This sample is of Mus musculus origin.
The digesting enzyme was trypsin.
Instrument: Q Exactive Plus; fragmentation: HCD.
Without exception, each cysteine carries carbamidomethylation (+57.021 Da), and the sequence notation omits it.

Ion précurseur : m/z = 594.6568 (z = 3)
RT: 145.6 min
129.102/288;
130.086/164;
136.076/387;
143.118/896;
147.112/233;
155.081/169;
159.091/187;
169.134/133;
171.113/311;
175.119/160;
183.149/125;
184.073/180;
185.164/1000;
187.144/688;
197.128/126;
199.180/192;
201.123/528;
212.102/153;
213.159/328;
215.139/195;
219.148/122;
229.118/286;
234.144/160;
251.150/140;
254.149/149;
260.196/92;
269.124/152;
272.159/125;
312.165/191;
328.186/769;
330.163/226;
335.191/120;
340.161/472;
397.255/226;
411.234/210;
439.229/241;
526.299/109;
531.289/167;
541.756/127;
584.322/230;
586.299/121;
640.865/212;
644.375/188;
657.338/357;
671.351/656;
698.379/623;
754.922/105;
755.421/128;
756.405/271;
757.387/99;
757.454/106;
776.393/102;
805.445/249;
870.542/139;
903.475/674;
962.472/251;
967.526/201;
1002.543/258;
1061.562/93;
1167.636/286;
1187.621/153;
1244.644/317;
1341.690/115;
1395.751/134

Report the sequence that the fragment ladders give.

Precursor record: m/z 594.6568 | charge 3+ | neutral mass 1780.949 Da.

y ladder (C-terminus first), start = water + proton (19.018):
y1 147.112: +128.094 = K
y2 260.196: +113.084 = L/I
y3 397.255: +137.059 = H
y4 526.299: +129.044 = E
y5 657.338: +131.039 = M
y6 756.405: +99.067 = V
y7 903.475: +147.070 = F
y8 1002.543: +99.068 = V
y 1187.621: +185.078 = a gap that may be A + N, or G + Q (this step gives no order)
y 1244.644: +57.023 = G
y 1341.690: +97.046 = P
From the end of the y ladder to the whole peptide (MH+): 440.27 = a gap that this step does not resolve

Here is the b series, read from the N-terminus and starting from a proton (1.007):
b2 213.159: +212.152 = a gap that may be L/I + V (this step gives no order)
b3 328.186: +115.027 = D

b 328.186 plus y 1341.690 differs from the neutral mass plus two protons by 113.09 = L/I

So far the sequence reads [212.152 Da]DLPG[185.078 Da]VFVMEHLK, with masses in place of the unread parts. Mass does not tell L from I, so L stands for either.

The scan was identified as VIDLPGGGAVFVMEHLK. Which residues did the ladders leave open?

The gap of 212.152 is VI, calculated 212.152.
The gap of 185.078 is GGA, calculated 185.080.
The peptide's calculated mass is 1780.955 Da.

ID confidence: very strong
Ions assigned:
| m/z | ion |
|---|---|
| 129.10 | y1-H2O |
| 130.09 | y1-NH3 |
| 147.11 | y1 |
| 185.16 | a2 |
| 212.10 | internal PGG |
| 213.16 | b2 |
| 260.20 | y2 |
| 269.12 | internal PGGG |
| 328.19 | b3 |
| 340.16 | internal PGGGA |
| 397.26 | y3 |
| 439.23 | internal PGGGAV |
| 526.30 | y4 |
| 657.34 | y5 |
| 671.35 | y13^2 |
| 756.41 | y6 |
| 903.48 | y7 |
| 1002.54 | y8 |
| 1187.62 | y11 |
| 1244.64 | y12 |
| 1341.69 | y13 |